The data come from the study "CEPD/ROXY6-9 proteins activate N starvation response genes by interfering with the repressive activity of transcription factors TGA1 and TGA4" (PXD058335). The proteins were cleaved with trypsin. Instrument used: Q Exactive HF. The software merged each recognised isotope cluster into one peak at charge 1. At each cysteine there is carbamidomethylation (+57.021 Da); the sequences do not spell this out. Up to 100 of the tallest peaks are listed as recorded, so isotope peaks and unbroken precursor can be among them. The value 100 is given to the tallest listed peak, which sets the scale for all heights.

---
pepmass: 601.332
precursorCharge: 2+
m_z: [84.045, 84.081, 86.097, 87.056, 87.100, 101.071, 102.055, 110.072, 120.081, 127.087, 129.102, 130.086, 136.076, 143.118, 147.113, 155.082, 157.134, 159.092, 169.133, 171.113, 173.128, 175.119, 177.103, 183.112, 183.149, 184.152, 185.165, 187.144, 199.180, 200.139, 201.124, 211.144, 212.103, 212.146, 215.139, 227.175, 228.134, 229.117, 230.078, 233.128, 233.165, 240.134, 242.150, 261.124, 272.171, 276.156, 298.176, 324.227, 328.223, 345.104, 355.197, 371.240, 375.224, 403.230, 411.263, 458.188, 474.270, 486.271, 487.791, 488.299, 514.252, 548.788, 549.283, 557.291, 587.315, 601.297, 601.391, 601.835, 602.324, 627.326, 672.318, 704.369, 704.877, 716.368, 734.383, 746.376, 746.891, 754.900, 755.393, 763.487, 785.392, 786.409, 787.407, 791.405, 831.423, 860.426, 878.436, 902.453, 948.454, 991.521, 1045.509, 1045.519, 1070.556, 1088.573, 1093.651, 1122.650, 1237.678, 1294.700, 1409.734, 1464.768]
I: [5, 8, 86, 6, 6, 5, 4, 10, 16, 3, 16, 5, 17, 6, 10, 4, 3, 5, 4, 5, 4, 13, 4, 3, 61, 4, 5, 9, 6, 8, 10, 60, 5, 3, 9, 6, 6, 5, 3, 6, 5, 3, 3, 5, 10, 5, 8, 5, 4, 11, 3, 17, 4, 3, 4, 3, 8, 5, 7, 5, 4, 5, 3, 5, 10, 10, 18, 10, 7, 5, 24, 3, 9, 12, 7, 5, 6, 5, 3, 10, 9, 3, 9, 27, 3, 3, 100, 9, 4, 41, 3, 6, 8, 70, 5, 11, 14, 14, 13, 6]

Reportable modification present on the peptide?
None to report.

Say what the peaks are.
175.119  y1 +R
272.171  y2 +P
371.240  y3 +V
486.271  y4 +D
587.315  y5 +T
734.383  y6 +F
791.405  y7 +G
878.436  y8 +S
991.521  y9 +I
1088.573  y10 +P
211.144  b2 +LP
324.227  b3 +I
411.263  b4 +S
831.423  b8
716.368  y6-H2O
860.426  y8-H2O
1070.556  y10-H2O
183.149  a2
173.128  int(IS-CO)
183.112  int(IS-H2O)
201.124  int(IS)
298.176  int(PIS)
355.197  int(PISG)
86.097  immonium L/I
120.081  immonium F
87.100  immonium L/I 13C
184.152  a2 13C
212.146  b2 13C

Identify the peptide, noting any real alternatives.
LPISGFTDVPR
Confidence: 0.99

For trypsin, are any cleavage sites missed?
None.

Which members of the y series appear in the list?
y1, y2, y3, y4, y5, y6, y7, y8, y9 and y10.

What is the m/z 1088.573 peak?
The ion at m/z 1088.573 is y10, corresponding to the last 10 residues (PISGFTDVPR), charge 1+.